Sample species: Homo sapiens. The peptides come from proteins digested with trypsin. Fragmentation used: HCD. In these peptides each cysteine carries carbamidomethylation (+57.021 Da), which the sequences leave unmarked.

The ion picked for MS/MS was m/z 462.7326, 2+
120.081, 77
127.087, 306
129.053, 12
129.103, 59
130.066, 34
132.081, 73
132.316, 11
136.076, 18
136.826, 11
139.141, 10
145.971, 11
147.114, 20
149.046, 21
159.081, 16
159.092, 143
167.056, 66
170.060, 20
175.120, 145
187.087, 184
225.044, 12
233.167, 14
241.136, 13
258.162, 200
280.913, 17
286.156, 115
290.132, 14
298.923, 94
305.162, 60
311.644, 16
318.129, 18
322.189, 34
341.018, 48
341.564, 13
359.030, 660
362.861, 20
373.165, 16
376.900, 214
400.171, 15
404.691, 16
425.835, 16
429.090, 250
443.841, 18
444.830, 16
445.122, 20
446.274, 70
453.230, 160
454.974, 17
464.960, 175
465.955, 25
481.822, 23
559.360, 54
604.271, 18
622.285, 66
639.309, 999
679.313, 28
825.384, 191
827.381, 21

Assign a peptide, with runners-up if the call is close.
VWWMFR (very high)

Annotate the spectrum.
  120.081 F immonium
  159.092 W immonium
  175.120 y(1)
  258.162 a(2)
  286.156 b(2)
  290.132 internal WM-CO
  305.162 y(2)-NH3
  311.644 y(4)-NH3++
  318.129 internal WM
  322.189 y(2)
  373.165 internal WW
  453.230 y(3)
  622.285 y(4)-NH3
  639.309 y(4)
  825.384 y(5)

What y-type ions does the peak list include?
y1, y2, y3, y4 and y5.

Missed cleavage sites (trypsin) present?
None present.